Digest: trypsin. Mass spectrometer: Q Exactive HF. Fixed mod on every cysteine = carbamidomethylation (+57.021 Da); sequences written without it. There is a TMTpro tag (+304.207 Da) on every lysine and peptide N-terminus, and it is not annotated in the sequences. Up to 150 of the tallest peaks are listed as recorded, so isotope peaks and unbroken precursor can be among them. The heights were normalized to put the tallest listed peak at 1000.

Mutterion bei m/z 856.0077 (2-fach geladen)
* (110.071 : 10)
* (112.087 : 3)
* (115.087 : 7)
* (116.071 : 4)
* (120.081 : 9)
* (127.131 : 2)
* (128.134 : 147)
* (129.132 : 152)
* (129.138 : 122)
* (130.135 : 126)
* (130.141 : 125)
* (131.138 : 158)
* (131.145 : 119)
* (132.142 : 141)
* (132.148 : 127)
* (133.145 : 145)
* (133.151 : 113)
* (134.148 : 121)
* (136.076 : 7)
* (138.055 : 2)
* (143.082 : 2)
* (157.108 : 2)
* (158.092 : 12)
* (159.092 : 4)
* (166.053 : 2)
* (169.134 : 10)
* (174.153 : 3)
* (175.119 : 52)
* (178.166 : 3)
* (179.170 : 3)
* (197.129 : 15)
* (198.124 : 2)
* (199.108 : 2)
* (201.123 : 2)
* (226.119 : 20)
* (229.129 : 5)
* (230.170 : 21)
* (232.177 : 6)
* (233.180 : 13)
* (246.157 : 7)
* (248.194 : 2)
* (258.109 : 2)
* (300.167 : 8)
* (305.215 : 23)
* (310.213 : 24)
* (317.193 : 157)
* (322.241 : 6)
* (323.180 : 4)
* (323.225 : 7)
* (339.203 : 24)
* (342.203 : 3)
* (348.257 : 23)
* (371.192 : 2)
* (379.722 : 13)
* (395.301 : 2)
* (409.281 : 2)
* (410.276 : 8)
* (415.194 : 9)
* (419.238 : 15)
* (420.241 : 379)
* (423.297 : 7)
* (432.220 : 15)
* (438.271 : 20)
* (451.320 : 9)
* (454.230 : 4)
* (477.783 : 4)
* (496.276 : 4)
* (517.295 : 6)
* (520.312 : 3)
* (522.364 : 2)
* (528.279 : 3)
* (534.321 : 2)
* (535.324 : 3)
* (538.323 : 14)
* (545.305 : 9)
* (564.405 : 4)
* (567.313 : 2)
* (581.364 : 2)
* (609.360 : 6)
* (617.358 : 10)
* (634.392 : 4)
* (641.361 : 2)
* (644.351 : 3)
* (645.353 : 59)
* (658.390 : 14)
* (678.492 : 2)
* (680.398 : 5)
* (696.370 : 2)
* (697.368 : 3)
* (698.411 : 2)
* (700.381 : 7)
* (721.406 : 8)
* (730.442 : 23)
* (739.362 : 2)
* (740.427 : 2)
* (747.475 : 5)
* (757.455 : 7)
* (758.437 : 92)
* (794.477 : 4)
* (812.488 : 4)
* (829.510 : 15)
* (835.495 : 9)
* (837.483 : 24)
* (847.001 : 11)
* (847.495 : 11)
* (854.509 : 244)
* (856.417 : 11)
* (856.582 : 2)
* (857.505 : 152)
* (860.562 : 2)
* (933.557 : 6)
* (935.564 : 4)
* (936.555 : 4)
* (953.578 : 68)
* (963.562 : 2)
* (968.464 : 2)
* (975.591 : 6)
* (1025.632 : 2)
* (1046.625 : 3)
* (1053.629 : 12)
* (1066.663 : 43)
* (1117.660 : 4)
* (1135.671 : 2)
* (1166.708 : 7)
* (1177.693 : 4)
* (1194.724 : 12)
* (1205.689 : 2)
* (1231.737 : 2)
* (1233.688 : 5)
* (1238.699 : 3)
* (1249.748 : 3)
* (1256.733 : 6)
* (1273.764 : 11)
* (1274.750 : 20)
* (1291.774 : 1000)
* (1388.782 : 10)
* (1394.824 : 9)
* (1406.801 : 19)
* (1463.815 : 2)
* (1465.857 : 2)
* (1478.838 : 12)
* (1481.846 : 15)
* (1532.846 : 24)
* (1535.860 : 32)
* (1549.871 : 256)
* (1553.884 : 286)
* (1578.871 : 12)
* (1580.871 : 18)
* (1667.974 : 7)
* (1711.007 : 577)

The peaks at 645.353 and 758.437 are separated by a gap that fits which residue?
Between the peaks lies a gap of 113.084, matching leucine or isoleucine (L/I), for which the residue mass is 113.084.

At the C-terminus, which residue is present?
The residue is arginine (R).

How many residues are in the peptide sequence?
Peptide length = 13 residues.

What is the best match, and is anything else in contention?
DPQLVPVLIDAAR
Estimated probability: 99%
Lower-ranked matches: none found

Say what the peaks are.
112.087 -> imm(R-NH3), 115.087 -> AA-CO internal, 127.131 -> reporter, 128.134 -> reporter, 129.132 -> reporter, 129.138 -> reporter, 130.135 -> reporter, 130.141 -> reporter, 131.138 -> reporter, 131.145 -> reporter, 132.142 -> reporter, 132.148 -> reporter, 133.145 -> reporter, 133.151 -> reporter, 134.148 -> reporter, 143.082 -> AA internal, 157.108 -> y1-H2O, 158.092 -> y1-NH3, 169.134 -> VP-CO internal, 175.119 -> y1, 197.129 -> VP internal, 198.124 -> PQ-CO internal, 226.119 -> PQ internal, 229.129 -> y2-NH3, 246.157 -> y2, 258.109 -> DAA internal, 300.167 -> y3-NH3, 305.215 -> intact tag, 310.213 -> LVP internal, 317.193 -> y3, 339.203 -> PQL internal, 342.203 -> LID internal, 371.192 -> IDAA internal, 409.281 -> LVPV internal, 415.194 -> y4-NH3, 420.241 -> b1, 423.297 -> PVLI internal, 432.220 -> y4, 438.271 -> PQLV internal, 517.295 -> b2, 528.279 -> y5-NH3, 535.324 -> PQLVP internal, 538.323 -> PVLID internal, 545.305 -> y5, 609.360 -> PVLIDA internal, 617.358 -> a3, 634.392 -> PQLVPV internal, 641.361 -> y6-NH3, 645.353 -> b3, 658.390 -> y6, 730.442 -> a4, 740.427 -> b4-H2O, 757.455 -> y7, 758.437 -> b4, 837.483 -> y8-NH3, 847.001 -> prec-H2O(2+), 847.495 -> prec-H2O(2+) isotope, 935.564 -> y9-H2O, 936.555 -> b6-H2O, 953.578 -> y9, 1025.632 -> a7, 1053.629 -> b7, 1066.663 -> y10, 1166.708 -> b8, 1177.693 -> y11-NH3, 1194.724 -> y11, 1273.764 -> y12-H2O, 1274.750 -> y12-NH3, 1291.774 -> y12, 1394.824 -> b10, 1465.857 -> b11, 1711.007 -> prec

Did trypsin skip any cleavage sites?
Zero missed sites.

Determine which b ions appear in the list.
b1, b2, b3, b4, b7, b8, b10 and b11.

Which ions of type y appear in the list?
y1, y2, y3, y4, y5, y6, y7, y9, y10, y11 and y12.

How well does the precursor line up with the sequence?
m/z (calc) = 856.0073; error = +0.5 ppm.